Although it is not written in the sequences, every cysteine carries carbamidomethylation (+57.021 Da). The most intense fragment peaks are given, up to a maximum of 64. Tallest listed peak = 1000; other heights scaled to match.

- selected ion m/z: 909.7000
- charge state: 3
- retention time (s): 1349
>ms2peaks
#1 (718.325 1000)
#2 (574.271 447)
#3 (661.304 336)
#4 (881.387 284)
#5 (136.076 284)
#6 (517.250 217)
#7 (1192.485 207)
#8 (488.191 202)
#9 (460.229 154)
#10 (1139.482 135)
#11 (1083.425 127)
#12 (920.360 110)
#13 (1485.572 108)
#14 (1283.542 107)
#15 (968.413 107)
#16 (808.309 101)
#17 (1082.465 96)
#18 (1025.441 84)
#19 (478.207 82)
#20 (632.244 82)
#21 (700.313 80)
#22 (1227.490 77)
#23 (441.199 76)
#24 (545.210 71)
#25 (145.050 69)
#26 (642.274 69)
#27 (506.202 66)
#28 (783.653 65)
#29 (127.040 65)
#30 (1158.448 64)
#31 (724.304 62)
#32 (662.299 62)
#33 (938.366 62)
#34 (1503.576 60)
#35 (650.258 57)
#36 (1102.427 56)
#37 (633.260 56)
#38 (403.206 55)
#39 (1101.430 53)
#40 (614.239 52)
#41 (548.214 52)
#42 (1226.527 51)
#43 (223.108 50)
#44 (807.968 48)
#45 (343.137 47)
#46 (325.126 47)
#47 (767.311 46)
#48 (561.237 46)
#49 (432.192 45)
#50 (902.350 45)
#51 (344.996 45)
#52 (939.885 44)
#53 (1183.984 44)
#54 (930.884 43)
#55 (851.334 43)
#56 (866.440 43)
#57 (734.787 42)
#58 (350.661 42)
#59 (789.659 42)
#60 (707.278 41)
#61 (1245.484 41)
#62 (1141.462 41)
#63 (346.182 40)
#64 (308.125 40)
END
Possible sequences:
1) [+43.0058]-GSRGGGGGGYGSGGSSYGSGGGSYGSGGGGGGGR (fairly high)
Formula: C105H155N41O46 | Explained intensity: 62% | Bond coverage: 16 of 33 | Species: Homo sapiens | Residues the ladder does not order: G1-R3, G4-Y10, G11-Y17, G31-R34
Explained peaks: 346.182 y4 | 403.206 y5 | 460.229 y6 | 517.250 y7 | 574.271 y8 | 661.304 y9 | 718.325 y10 | 881.387 y11 | 441.199 y11^2 | 968.413 y12 | 1025.441 y13 | 1082.465 y14 | 1139.482 y15 | 1226.527 y16 | 1283.542 y17 | 642.274 y17^2 | 939.885 y24^2 | 1192.485 y31^2 | 700.313 y10-H2O | 350.661 y10-H2O^2 | 432.192 y11-H2O^2 | 561.237 y15-H2O^2 | 930.884 y24-H2O^2 | 308.125 YGS internal | 136.076 immonium Y

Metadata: The sample analysed here came from Homo sapiens. Fragmentation used: HCD.